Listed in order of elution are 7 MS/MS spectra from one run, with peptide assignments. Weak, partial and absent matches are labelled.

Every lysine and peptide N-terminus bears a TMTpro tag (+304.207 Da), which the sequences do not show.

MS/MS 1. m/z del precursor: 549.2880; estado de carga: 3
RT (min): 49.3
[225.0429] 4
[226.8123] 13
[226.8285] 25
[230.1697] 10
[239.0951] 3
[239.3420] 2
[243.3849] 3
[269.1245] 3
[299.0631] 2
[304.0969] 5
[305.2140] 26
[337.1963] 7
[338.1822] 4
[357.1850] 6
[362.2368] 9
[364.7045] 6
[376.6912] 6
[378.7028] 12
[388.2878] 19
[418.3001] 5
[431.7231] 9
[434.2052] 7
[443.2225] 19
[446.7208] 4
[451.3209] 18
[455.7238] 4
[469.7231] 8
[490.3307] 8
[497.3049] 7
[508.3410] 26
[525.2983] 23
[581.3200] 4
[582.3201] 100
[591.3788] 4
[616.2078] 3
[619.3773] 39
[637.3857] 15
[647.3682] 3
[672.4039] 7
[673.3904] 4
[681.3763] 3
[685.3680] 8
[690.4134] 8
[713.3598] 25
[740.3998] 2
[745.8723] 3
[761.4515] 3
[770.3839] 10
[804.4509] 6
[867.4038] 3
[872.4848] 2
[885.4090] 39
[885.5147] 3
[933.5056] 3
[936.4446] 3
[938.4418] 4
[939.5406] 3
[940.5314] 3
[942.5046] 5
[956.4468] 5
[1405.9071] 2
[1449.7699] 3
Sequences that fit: no peptide assigned

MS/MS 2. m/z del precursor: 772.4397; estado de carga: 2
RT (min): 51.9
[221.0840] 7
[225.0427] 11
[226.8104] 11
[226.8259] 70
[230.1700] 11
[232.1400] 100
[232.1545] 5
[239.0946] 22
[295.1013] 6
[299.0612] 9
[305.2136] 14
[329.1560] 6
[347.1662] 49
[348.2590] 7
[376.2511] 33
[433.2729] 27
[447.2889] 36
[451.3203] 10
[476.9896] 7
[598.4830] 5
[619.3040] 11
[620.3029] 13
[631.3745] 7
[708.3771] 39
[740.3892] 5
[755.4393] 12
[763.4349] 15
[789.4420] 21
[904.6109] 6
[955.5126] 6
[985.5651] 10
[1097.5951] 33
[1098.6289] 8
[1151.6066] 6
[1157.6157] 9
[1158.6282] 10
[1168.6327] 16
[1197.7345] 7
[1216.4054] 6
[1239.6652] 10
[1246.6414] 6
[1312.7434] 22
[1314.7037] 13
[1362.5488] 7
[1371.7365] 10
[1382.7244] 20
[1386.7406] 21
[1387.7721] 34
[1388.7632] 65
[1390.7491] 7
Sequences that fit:
1) AAPSGTPVLVN[+0.9840]GR: very strong, 99%
PTMs: deamidation on N11 | Calculated monoisotopic mass: 1542.8690 Da | Order not fixed by the main ion series: P3-S4, G5-T6, P7-V8, L9-V10, G12-R13
What each peak is: [(232.1400, "y2"), (305.2136, "whole tag"), (329.1560, "y3-H2O"), (347.1662, "y3"), (348.2590, "a1"), (376.2511, "b1"), (447.2889, "b2"), (631.3745, "b4"), (755.4393, "y7"), (763.4349, "parent-H2O 2+"), (789.4420, "b6"), (985.5651, "b8"), (1097.5951, "y11"), (1151.6066, "y12-NH3"), (1168.6327, "y12"), (1312.7434, "b11")]

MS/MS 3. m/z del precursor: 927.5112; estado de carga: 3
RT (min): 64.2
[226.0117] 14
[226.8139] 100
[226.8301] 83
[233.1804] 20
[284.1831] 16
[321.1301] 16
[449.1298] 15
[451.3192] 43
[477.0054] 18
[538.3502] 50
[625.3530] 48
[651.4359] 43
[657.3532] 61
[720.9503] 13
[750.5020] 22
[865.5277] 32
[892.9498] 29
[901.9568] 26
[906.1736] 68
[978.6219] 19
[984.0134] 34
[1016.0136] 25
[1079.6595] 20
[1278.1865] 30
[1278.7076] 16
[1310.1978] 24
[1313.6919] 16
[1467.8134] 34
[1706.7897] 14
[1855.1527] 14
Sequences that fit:
1) EKGQM[+15.9949]N[+0.9840]TSAETIDVLSK: strong, 85%
2) EKGQ[+0.9840]M[+15.9949]NTSAETIDVLSK: very weak, 15%
The peaks do not settle the modification site.
PTMs: oxidation on M5 and deamidation on N6 | Calculated monoisotopic mass: 2779.5095 Da | Order not fixed by the main ion series: E1-N6, T7-E10
What each peak is (best match): [(451.3192, "y1"), (538.3502, "y2"), (651.4359, "y3"), (657.3532, "b6 2+"), (750.5020, "y4"), (865.5277, "y5"), (892.9498, "b11-H2O 2+"), (901.9568, "b11 2+"), (906.1736, "parent-CH4SO 3+"), (978.6219, "y6"), (1016.0136, "b13 2+"), (1079.6595, "y7"), (1313.6919, "b6"), (1467.8134, "y11")]

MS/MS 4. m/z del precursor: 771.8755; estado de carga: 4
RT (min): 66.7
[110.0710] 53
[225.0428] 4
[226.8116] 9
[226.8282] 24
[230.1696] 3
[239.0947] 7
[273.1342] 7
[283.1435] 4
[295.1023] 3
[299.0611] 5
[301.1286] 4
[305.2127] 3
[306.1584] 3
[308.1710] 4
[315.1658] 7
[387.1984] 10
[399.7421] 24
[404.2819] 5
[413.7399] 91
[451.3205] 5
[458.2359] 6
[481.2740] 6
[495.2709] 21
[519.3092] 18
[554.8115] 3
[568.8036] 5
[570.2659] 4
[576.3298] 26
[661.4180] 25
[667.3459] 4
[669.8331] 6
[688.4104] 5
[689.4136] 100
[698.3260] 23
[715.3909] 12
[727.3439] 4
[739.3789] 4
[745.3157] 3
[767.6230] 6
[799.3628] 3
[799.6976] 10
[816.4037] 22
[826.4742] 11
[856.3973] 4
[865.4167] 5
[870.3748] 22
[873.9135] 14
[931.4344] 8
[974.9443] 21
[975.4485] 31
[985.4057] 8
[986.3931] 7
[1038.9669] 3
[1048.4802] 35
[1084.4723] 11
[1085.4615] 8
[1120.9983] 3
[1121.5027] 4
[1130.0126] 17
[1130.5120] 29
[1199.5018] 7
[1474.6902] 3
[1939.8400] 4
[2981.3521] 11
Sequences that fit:
1) VDGLHYFSDN[+0.9840]KDVDGDQTYMR: very strong, 99%
PTMs: deamidation on N10 | Calculated monoisotopic mass: 3083.4792 Da | Order not fixed by the main ion series: G15-D16, T18-Y19, M20-R21
What each peak is: [(110.0710, "imm H"), (273.1342, "int. HY-CO"), (301.1286, "int. HY"), (305.2127, "whole tag"), (306.1584, "y2"), (308.1710, "int. GLH"), (404.2819, "b1"), (413.7399, "b5 2+"), (495.2709, "b6 2+"), (519.3092, "b2"), (568.8036, "b7 2+"), (570.2659, "y4"), (576.3298, "b3"), (661.4180, "a4"), (669.8331, "b9 2+"), (689.4136, "b4"), (698.3260, "y5"), (727.3439, "b10 2+"), (767.6230, "parent-NH3 4+"), (799.3628, "y17 3+"), (816.4037, "y11 2+"), (826.4742, "b5"), (870.3748, "y7"), (873.9135, "y12 2+"), (931.4344, "y13 2+"), (974.9443, "y14 2+"), (975.4485, "y14 2+ isotope"), (985.4057, "y8"), (1048.4802, "y15 2+"), (1084.4723, "y9"), (1120.9983, "y16-H2O 2+"), (1121.5027, "y16-NH3 2+"), (1130.0126, "y16 2+"), (1130.5120, "y16 2+ isotope"), (1199.5018, "y10")]

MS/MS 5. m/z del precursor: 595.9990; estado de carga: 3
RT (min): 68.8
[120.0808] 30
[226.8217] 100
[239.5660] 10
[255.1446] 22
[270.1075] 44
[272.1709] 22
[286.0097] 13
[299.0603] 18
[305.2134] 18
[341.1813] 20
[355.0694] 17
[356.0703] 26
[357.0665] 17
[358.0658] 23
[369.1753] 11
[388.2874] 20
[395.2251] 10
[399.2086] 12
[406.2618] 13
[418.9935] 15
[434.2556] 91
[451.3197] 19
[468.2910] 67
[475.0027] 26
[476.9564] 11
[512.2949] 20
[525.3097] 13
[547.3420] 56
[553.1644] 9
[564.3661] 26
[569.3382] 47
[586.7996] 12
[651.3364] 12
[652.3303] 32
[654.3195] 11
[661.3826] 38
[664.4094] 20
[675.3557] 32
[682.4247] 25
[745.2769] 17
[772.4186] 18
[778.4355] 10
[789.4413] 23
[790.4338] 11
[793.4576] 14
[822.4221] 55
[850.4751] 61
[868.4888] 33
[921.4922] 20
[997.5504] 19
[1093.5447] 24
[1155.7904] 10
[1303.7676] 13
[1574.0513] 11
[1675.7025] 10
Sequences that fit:
1) EINQFGE[-18.0106]ITPVPR: strong, 85%
PTMs: dehydration on E7 | Calculated monoisotopic mass: 1784.9746 Da | Order not fixed by the main ion series: P10-V11, P12-R13
What each peak is: [(120.0808, "imm F"), (255.1446, "y2-NH3"), (272.1709, "y2"), (305.2134, "whole tag"), (395.2251, "int. TPVP"), (406.2618, "a1"), (434.2556, "b1"), (468.2910, "y4"), (547.3420, "b2"), (569.3382, "y5"), (661.3826, "b3"), (664.4094, "y6-H2O"), (682.4247, "y6"), (772.4186, "b4-NH3"), (789.4413, "b4"), (793.4576, "y7"), (850.4751, "y8"), (997.5504, "y9")]

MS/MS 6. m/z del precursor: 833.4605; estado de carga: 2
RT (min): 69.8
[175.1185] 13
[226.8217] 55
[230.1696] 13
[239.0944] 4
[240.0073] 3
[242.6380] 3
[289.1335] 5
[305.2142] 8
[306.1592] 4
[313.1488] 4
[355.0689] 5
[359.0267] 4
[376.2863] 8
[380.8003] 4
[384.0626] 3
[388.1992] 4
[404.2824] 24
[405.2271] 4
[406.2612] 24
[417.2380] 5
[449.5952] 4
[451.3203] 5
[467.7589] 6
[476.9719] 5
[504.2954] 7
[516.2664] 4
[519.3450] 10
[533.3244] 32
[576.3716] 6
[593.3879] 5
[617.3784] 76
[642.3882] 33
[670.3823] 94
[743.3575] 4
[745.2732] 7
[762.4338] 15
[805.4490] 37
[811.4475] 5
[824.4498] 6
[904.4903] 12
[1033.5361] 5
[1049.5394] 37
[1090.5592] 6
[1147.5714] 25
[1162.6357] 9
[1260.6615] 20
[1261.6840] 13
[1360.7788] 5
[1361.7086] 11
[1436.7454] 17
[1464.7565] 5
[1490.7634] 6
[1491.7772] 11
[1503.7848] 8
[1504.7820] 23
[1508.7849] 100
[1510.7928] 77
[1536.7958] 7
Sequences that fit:
1) TLGGEATDIVVMR: very strong, 99%
PTMs: only the fixed ones | Calculated monoisotopic mass: 1664.9092 Da | Order not fixed by the main ion series: T7-D8
What each peak is: [(175.1185, "y1"), (289.1335, "y2-NH3"), (305.2142, "whole tag"), (306.1592, "y2"), (388.1992, "y3-NH3"), (405.2271, "y3"), (406.2612, "b1"), (417.2380, "y7 2+"), (504.2954, "y4"), (519.3450, "b2"), (576.3716, "b3"), (617.3784, "y5"), (762.4338, "b5"), (824.4498, "parent-H2O 2+"), (904.4903, "y8"), (1033.5361, "y9"), (1049.5394, "b8"), (1090.5592, "y10"), (1147.5714, "y11"), (1162.6357, "b9"), (1260.6615, "y12"), (1261.6840, "b10"), (1360.7788, "b11"), (1491.7772, "b12")]

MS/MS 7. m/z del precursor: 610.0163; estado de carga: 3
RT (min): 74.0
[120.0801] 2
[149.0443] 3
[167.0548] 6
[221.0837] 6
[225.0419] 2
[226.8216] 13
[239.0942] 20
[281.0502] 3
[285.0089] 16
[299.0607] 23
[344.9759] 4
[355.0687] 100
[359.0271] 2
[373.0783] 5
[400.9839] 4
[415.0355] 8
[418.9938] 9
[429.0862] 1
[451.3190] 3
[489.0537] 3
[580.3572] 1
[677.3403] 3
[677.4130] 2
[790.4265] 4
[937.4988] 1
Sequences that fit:
1) GAN[+0.9840]EIFLTPEK: strong, 85%
PTMs: deamidation on N3 | Calculated monoisotopic mass: 1827.0275 Da | Order not fixed by the main ion series: G1-E4, L7-T8
What each peak is: [(120.0801, "imm F"), (451.3190, "y1"), (580.3572, "y2"), (677.3403, "b4"), (677.4130, "y3"), (790.4265, "b5"), (937.4988, "b6")]

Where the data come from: The digestion used trypsin. The instrument in this experiment was Orbitrap Fusion Lumos.